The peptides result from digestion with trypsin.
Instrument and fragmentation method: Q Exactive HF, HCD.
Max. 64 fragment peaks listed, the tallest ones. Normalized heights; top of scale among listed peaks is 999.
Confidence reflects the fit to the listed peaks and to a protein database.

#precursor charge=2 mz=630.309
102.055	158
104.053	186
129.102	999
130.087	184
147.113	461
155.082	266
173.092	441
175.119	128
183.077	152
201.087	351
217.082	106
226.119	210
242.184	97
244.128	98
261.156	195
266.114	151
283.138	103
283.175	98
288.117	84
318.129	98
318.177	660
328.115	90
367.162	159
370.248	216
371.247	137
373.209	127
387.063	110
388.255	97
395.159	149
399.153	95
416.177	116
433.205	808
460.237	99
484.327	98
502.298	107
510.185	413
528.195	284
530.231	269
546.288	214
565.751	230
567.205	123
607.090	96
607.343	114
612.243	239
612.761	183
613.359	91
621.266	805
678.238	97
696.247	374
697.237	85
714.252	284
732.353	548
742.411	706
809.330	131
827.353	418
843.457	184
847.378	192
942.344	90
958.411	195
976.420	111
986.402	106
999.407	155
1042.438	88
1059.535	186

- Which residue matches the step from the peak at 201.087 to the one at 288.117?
  The difference is 87.030, which corresponds to serine (S), residue mass 87.032.

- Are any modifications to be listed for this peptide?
  Negative.

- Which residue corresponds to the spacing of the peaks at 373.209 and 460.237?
  The distance between the peaks is 87.028, which fits the residue mass of serine (S), 87.032.

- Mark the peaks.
  147.11 [y(1) +K] | 373.21 [y(3) +PE] | 460.24 [y(4) +S] | 742.41 [y(7) +PGK] | 843.46 [y(8) +T] | 1059.54 [y(10) +SE] | 201.09 [b(2) +AE] | 288.12 [b(3) +S] | 129.10 [y(1)-H2O] | 130.09 [y(1)-NH3] | 183.08 [b(2)-H2O] | 399.15 [b(4)-H2O] | 173.09 [a(2)] | 283.18 [internal PGK] | 318.13 [internal SET] | 102.06 [imm. E]

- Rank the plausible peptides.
  AESETPGKSPEK
Estimated confidence: high, 99%

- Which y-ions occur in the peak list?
  y1, y3, y4, y7, y8 and y10.